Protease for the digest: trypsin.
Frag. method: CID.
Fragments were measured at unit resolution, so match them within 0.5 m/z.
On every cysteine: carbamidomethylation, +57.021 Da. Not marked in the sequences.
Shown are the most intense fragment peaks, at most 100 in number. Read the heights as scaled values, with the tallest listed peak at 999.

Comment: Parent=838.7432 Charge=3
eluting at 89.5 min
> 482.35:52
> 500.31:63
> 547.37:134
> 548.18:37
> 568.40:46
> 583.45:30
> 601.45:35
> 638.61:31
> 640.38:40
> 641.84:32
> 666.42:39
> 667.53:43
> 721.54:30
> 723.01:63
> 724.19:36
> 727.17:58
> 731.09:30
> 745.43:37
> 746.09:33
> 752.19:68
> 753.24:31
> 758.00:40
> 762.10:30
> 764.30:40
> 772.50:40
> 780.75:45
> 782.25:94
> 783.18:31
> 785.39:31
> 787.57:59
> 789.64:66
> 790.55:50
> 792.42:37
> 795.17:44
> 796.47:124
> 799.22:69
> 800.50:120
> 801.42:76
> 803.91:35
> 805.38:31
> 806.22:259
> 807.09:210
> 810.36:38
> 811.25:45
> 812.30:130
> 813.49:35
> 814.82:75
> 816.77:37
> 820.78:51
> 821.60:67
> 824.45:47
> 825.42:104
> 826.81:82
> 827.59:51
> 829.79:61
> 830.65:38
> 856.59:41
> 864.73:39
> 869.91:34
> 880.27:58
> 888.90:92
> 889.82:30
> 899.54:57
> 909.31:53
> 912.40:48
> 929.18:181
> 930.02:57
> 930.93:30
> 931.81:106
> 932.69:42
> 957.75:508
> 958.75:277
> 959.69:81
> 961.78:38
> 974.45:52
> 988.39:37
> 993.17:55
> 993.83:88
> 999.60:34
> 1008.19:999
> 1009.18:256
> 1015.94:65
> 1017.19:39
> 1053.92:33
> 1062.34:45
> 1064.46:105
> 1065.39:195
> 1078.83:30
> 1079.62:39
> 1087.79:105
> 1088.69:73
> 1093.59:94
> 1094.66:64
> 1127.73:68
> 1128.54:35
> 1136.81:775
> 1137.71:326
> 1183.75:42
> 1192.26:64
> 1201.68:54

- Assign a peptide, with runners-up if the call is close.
  IEGSITGPSVEIGT[+79.9663]PDVDVHGLGGK [very strong]

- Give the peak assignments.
  1008.19 (y20 2+), 1136.81 (y23 2+), 957.75 (y19 2+), 806.22 (p-H3PO4 3+), 929.18 (y18 2+), 547.37 (y11 2+), 1087.79 (y23-H3PO4 2+), 1064.46 (y21 2+), 782.25 (y8), 1093.59 (y11), 993.83 (b20-H3PO4 2+), 1094.66 (y11 M+1), 500.31 (b5), 568.40 (y6), 1183.75 (b12), 601.45 (b6), 783.18 (y8 M+1)

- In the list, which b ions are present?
  b5, b6 and b12.

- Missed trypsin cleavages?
  No missed cleavages.